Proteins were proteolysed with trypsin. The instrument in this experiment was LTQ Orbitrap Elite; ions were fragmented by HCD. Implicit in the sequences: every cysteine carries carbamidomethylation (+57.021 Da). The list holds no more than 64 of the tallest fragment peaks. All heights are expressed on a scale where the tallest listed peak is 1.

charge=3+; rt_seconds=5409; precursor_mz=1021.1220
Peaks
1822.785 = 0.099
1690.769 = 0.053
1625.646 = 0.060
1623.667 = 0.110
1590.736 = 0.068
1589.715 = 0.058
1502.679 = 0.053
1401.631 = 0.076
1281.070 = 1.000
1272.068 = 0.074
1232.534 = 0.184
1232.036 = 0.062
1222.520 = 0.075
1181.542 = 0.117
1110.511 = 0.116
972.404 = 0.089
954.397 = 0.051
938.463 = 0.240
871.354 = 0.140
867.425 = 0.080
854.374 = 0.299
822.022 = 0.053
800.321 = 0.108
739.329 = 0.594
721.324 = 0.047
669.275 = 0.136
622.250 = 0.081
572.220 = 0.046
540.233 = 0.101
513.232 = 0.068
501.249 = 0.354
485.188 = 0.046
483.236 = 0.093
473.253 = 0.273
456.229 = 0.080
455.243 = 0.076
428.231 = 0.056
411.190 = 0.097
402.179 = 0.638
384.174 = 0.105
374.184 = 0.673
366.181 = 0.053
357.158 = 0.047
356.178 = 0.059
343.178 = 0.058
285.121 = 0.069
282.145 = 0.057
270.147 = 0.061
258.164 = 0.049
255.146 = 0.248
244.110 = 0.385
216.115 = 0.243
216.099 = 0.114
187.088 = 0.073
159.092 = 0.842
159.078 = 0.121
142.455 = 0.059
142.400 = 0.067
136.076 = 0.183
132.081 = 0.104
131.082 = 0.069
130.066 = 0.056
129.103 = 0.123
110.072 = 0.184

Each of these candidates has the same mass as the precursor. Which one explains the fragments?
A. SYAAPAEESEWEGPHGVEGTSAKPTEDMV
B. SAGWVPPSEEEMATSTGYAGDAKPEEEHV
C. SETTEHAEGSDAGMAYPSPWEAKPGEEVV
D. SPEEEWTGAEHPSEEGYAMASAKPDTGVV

Choose B, SAGWVPPSEEEMATSTGYAGDAKPEEEHV.

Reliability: 99%
Annotated peaks:
255.146,y2 +HV
513.232,y4 +EE
739.329,y6 +PE
867.425,y7 +K
938.463,y8 +A
1110.511,y10 +GD
1181.542,y11 +A
1401.631,y13 +GY
1502.679,y14 +T
1589.715,y15 +S
1690.769,y16 +T
1232.534,y23^2
1281.070,y24^2 +P
159.078,b2 +SA
216.099,b3 +G
402.179,b4 +W
501.249,b5 +V
366.181,y3-H2O
721.324,y6-H2O
483.236,b5-H2O
131.082,a2
374.184,a4
473.253,a5
216.115,int GW-CO
244.110,int GW
282.145,int PPS
343.178,int GWV
411.190,int PPSE
485.188,int PEEE
540.233,int PPSEE
572.220,int PSEEE
622.250,int PEEEH
669.275,int PPSEEE
110.072,H immonium
136.076,Y immonium
159.092,W immonium